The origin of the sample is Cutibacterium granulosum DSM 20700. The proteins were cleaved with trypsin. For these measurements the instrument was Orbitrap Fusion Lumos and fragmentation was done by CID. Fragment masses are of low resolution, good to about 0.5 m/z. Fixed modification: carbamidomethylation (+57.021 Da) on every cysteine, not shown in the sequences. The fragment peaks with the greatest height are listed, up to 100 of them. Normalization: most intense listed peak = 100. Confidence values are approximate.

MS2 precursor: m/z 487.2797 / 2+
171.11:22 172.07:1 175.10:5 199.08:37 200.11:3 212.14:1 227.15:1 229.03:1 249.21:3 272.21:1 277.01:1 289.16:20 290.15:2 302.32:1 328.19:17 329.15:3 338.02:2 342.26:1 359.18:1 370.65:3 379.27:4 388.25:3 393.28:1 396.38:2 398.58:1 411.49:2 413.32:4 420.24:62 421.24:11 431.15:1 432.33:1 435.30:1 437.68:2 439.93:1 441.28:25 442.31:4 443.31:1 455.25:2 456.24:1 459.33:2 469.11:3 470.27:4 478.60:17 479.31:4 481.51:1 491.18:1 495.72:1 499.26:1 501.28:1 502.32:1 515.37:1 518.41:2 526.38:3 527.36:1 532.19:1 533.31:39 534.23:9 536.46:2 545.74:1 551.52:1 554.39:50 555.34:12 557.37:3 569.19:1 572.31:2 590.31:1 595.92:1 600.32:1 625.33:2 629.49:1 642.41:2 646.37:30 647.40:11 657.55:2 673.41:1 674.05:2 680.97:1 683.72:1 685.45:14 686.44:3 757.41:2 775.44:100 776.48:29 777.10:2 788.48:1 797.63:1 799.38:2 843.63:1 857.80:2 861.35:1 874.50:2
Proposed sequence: VVELLMNR
Estimated confidence: very high, 99%
Runners-up: none close
PTMs: none
Molecular formula: C42H76N12O12S
Theoretical neutral mass: 972.5426 Da
Residues whose order the peaks leave open: none
Interpreted peaks: y1 175.10, y2 289.16, y3 420.24, y4 533.31, y5 646.37, y6 775.44, y6^2 388.25, y7 874.50, b2 199.08, b3 328.19, b4 441.28, b5 554.39, b6 685.45, y6-H2O^2 379.27, a2 171.11, a4 413.32, a5 526.38, precursor-H2O^2 478.60, y3 isotope 421.24, b4 isotope 442.31, y4 isotope 534.23, b5 isotope 555.34, y5 isotope 647.40, b6 isotope 686.44, y6 isotope 776.48